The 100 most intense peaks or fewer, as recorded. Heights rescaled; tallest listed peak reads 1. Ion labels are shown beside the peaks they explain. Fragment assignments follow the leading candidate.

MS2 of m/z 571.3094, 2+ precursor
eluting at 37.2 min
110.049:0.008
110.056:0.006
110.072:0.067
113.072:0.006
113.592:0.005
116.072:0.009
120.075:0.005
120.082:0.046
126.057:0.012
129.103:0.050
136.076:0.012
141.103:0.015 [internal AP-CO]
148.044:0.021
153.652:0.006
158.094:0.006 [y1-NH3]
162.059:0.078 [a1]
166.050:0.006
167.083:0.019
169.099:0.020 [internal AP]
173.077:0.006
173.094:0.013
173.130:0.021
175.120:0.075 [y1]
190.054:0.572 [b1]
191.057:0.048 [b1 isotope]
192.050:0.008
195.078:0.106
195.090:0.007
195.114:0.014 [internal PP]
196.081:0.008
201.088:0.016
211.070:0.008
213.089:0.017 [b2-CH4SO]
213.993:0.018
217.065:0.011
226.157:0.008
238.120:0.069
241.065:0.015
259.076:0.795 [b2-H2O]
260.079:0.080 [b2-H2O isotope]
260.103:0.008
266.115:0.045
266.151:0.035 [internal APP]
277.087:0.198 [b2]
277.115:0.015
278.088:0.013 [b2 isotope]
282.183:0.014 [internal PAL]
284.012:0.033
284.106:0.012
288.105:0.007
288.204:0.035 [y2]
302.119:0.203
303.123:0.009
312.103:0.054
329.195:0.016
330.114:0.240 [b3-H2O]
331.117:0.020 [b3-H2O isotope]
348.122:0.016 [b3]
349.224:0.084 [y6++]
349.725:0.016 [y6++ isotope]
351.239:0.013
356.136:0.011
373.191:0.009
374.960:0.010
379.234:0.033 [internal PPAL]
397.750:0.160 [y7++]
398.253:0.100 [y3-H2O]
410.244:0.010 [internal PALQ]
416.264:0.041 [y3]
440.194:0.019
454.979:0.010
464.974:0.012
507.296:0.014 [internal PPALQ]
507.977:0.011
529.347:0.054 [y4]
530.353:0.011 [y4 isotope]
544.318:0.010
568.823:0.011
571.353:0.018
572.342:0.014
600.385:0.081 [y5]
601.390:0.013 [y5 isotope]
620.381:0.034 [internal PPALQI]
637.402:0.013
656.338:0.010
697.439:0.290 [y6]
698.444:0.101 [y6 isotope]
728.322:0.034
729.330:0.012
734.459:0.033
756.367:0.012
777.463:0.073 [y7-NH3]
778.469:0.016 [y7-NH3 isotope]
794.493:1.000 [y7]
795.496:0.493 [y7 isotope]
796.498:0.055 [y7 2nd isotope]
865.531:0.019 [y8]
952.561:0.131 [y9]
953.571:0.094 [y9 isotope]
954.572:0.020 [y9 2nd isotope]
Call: (+42.01)-M(+15.99)SAPPALQIR
Estimated probability: 0.99
Alternatives: n/a
Calculated mass: 1140.5961 Da; Precursor mass error: +7.1 ppm; Share of listed intensity explained: 81%; Bonds covered: 9 of 9; From protein: Vimentin-type intermediate filament-associated coiled-coil protein (VMAC, Q2NL98); Residues: 1-10; Protein's organism: Homo sapiens; Measured neutral mass: 1140.604 Da

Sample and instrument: The sample was prepared from Homo sapiens. The proteins were cleaved with trypsin. The peptide ions were fragmented by HCD.